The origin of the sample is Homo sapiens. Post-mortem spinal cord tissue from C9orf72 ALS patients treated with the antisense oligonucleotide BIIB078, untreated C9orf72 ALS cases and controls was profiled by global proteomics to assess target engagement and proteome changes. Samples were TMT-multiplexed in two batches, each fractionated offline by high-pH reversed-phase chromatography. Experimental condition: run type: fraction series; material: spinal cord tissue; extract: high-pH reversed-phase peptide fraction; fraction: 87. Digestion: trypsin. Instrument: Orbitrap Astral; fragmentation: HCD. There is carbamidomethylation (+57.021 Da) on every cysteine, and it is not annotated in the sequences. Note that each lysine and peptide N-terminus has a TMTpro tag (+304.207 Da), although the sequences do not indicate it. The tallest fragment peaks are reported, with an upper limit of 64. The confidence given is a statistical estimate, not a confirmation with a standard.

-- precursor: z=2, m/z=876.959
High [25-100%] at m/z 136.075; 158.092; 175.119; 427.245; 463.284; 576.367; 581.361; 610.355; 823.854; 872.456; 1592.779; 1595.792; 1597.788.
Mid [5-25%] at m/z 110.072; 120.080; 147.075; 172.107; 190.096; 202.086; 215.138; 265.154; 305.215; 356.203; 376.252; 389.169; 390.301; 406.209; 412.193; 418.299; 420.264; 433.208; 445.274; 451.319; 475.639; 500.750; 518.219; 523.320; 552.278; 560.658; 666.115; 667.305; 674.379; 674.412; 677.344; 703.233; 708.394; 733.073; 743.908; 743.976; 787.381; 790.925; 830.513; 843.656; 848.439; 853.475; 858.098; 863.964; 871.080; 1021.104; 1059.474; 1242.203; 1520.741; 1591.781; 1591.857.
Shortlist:
1. LYLQYTDETFR (prob. 0.99)
Formula: C75[13C]7H122N16[15N]2O24
Monoisotopic mass: 1751.9055 Da
Intensity explained: 25%
Source protein: Ceruloplasmin (CP, P00450)
Residues: 71-81
Species: Homo sapiens
Specificity: one end was not made by the enzyme
Stretches of unproven order: Q4-T6, E8-F10
Labelled peaks: imm(F) = 120.080; imm(Y) = 136.075; y_1-NH3 = 158.092; y_1 = 175.119; tag ion = 305.215; a_1 = 390.301; y_3-NH3 = 406.209; b_1 = 418.299; y_4 = 552.278; b_2 = 581.361; y_5 = 667.305; y_8 = 1059.474